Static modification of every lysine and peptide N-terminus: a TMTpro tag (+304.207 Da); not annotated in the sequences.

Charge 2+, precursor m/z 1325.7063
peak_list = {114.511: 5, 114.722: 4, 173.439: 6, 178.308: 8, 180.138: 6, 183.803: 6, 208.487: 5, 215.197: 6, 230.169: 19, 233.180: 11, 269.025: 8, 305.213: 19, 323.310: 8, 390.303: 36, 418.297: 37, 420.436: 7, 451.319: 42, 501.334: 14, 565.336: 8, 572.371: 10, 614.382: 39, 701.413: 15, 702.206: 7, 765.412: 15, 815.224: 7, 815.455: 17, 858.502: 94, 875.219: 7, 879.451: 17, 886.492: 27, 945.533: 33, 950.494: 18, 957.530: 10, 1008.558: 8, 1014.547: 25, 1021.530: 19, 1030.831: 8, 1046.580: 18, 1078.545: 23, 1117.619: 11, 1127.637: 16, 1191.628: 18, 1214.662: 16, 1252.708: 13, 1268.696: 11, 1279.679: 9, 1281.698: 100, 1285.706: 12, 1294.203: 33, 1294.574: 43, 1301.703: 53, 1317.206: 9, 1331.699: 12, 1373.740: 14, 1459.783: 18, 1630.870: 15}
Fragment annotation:
- y(1) +K, 451.32
- y(2) +Y, 614.38
- y(4) +PF, 858.50
- y(5) +S, 945.53
- y(6) +T, 1046.58
- y(7) +A, 1117.62
- y(9) +PS, 1301.70
- y(11) +SA, 1459.78
- b(1) +I, 418.30
- b(2) +M[+15.9949], 565.34
- b(4) +AE, 765.41
- b(5) +N, 879.45
- b(6) +A, 950.49
- b(7) +A, 1021.53
- b(8) +G, 1078.55
- b(9) +I, 1191.63
- b(2)-CH4SO, 501.33
- b(3)-CH4SO, 572.37
- b(4)-CH4SO, 701.41
- b(5)-CH4SO, 815.46
- b(6)-CH4SO, 886.49
- b(7)-CH4SO, 957.53
- b(8)-CH4SO, 1014.55
- b(9)-CH4SO, 1127.64
- b(10)-CH4SO, 1214.66
- b(11)-CH4SO, 1285.71
- b(11)-H2O, 1331.70
- a(1), 390.30
- cleaved tag, 305.21
Suggested sequence: IM[+15.9949]AENAAGISAPSATSPFYK
Chance of being right: 0.99
Close rivals: none
Mods: oxidation on M2
Calculated monoisotopic mass: 2649.3969 Da
Share of listed intensity explained: 64%
Taxon: Mus musculus
Neutral mass: 2649.398 Da
Residues whose order the peaks leave open: A3-E4, S10-A11, P12-S13, P17-F18

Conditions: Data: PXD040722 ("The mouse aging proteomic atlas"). This one is from Mus musculus. Recorded for this sample: strain: C57BL/6J; genotype: wild type; mixed in run: ages 6, 15, 24 and 30 months. Proteins were digested with trypsin. The spectra were recorded on Orbitrap Fusion Lumos.